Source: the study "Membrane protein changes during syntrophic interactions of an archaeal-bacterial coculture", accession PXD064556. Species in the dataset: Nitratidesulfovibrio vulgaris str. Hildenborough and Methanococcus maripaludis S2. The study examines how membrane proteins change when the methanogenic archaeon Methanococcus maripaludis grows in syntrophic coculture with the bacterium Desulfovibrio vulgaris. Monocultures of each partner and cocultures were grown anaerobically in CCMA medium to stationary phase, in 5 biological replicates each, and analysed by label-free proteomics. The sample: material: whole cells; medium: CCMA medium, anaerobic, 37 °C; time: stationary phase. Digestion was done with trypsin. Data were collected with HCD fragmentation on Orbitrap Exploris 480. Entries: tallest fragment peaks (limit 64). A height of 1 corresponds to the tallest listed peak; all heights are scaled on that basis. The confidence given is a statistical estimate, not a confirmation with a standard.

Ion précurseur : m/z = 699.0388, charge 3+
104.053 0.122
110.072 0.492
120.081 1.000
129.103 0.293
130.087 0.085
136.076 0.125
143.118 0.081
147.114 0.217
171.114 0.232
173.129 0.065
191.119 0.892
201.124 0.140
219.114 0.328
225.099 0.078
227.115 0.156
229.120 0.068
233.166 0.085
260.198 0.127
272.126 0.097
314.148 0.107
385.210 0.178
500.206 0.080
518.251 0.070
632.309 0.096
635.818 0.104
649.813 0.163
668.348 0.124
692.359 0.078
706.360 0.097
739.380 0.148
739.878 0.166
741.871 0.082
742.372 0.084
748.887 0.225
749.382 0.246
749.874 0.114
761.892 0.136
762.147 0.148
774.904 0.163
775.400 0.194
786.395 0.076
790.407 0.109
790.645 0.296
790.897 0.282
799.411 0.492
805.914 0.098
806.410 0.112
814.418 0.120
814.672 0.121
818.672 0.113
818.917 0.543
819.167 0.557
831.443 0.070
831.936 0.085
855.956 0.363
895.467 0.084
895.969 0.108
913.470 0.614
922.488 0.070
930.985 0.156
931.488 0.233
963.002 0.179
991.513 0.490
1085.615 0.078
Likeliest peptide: LGVDLTVMVLRDDGYGMIK
Match probability: 99%
Modifications: none; Chemical formula: C92H155N23O28S2; Theoretical neutral mass: 2094.0853 Da; Error: +4.4 ppm; Protein: Thiamine pyrophosphate-requiring enzyme (DVU_3293, Q725Y1); Protein's organism: Nitratidesulfovibrio vulgaris; Measured neutral mass: 2094.095 Da; Residues the ladder does not order: V7-D13, G14-M17
Ions assigned:
104.053: imm. M
129.103: y1-H2O
130.087: y1-NH3
136.076: imm. Y
143.118: a2
147.114: y1
171.114: b2
260.198: y2
272.126: internal-GVD
385.210: b4
668.348: y6
739.878: y13-H2O++
748.887: y13++
749.382: y13++ iso1
790.407: y14-H2O++
790.897: y14-NH3++
799.411: y14++
855.956: y15++
913.470: y16++
963.002: y17++
991.513: y18++